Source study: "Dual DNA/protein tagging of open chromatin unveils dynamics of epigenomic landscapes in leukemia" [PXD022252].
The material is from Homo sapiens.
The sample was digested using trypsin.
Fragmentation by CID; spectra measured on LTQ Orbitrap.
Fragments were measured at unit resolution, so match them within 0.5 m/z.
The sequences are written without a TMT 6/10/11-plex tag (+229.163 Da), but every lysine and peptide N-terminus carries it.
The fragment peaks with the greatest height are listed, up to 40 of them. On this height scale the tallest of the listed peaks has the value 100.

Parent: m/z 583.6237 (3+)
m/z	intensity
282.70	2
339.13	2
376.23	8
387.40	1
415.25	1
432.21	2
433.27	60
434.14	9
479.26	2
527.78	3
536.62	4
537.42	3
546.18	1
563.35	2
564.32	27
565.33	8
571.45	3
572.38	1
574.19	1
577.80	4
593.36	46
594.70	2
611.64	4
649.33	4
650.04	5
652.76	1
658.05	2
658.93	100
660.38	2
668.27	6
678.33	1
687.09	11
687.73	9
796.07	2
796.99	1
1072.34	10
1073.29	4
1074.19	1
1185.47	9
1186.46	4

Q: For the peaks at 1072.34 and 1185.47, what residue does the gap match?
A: Difference 113.13, in line with leucine or isoleucine (L/I) (residue mass 113.08).

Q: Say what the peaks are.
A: y1 +K at 376.23, y2 +G at 433.27, y3 +M at 564.32, y3 2+ at 282.70, b4 at 668.27, b8 at 1072.34, b8 2+ at 536.62, b9 +L at 1185.47, b9 2+ at 593.36, b10 2+ +M at 658.93, b11 2+ +G at 687.09, b8-H2O 2+ at 527.78, p-H2O 3+ at 577.80, y2 M+1 at 434.14, y3 M+1 at 565.33, b8 M+1 at 1073.29, b9 M+1 at 1186.46

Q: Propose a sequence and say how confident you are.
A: SGYMSDSDLMGK
Match confidence: 99%

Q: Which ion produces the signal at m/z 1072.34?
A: Assignment for m/z 1072.34: b8, i.e. the first 8 residues (SGYMSDSD), charge 1+.

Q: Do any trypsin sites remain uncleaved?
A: No missed cleavages.

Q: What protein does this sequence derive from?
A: Neuron navigator 1 (NAV1, Q8NEY1), residues 387 to 398.

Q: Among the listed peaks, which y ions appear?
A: y1, y2 and y3.